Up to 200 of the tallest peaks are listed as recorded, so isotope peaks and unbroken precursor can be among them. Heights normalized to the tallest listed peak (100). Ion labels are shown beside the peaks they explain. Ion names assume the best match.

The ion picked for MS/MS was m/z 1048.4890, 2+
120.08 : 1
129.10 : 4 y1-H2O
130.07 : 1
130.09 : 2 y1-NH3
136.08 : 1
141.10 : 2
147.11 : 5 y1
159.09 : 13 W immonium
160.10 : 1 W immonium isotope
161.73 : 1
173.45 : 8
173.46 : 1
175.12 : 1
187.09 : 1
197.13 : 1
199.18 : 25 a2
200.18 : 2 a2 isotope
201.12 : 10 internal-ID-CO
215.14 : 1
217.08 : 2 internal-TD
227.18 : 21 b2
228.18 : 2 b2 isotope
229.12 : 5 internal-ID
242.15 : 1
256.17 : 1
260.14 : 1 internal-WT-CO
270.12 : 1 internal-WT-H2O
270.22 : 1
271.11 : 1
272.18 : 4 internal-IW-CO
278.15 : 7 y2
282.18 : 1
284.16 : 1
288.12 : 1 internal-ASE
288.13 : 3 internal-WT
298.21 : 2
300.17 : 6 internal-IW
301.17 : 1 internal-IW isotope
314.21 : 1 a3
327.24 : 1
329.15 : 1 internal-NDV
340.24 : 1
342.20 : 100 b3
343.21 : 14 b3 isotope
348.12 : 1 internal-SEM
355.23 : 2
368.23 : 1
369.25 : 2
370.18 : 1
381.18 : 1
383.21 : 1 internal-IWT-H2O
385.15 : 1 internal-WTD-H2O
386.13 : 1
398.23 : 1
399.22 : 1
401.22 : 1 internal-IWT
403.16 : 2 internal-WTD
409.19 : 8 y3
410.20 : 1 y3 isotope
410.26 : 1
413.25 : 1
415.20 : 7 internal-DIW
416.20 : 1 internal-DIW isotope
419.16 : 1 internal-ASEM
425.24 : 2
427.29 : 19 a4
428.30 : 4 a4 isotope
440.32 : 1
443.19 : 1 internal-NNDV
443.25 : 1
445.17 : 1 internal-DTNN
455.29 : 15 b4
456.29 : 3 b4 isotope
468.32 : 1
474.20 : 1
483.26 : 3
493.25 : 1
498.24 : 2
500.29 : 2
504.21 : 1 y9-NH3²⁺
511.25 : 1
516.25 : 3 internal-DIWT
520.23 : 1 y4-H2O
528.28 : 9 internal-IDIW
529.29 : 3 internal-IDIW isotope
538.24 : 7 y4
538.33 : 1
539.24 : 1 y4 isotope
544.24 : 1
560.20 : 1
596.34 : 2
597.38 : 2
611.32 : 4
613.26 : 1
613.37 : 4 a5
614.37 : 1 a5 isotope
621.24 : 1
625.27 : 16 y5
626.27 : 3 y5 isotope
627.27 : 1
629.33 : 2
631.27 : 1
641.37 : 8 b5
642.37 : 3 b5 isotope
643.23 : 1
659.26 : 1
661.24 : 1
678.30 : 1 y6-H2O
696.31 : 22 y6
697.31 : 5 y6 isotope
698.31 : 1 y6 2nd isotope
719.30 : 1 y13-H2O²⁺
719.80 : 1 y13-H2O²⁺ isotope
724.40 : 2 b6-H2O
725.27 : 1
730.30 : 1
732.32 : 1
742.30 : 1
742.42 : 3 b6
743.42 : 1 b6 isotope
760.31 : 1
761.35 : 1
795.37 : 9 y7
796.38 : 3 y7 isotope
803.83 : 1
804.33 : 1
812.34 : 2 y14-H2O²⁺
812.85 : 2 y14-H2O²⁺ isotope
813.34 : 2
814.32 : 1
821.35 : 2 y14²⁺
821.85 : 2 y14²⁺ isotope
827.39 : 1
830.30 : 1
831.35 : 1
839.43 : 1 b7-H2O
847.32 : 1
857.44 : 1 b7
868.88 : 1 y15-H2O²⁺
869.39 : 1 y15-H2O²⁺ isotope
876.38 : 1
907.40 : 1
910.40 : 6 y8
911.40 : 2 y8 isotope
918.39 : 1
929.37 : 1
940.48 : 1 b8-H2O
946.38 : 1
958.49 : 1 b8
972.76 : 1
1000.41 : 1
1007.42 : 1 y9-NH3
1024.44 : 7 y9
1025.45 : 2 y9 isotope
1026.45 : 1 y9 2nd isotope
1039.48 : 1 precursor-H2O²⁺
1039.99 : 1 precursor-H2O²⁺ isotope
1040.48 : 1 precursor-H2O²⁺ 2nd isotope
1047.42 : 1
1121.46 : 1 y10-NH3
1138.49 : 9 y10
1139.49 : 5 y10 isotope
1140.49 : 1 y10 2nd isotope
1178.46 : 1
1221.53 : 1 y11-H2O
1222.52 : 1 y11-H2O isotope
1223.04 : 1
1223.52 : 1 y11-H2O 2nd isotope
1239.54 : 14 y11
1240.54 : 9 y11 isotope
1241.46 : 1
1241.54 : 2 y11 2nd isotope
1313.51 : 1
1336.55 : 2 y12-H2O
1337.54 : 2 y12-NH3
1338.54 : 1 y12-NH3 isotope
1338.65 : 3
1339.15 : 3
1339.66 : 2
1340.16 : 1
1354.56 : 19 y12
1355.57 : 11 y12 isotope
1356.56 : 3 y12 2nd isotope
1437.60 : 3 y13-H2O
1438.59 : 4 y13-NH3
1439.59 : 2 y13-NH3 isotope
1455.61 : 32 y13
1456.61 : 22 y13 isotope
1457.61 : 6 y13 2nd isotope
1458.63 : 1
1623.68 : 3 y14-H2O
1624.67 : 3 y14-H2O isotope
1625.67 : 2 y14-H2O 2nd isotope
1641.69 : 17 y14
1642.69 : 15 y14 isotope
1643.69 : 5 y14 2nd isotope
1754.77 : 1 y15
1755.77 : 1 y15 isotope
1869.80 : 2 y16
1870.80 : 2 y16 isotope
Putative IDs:
1) IIDIWTDTNNDVASEMMK (very strong, 99%)
PTMs: none
Error: +1.6 ppm
Explained intensity: 86%
Cleavages seen: 16 of 17
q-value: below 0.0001
Protein: DNA-directed RNA polymerase subunit beta' (rpoC, A0AA86AKX5)
Order not shown by the fragments: none

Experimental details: Species in the dataset: Sulfurospirillum multivorans and Sulfurospirillum cavolei NBRC 109482. Recorded for this sample: material: cells; extract: crude extract, short SDS gel cleanup. The sample was digested using trypsin. Instrument and fragmentation method: Orbitrap Fusion, HCD.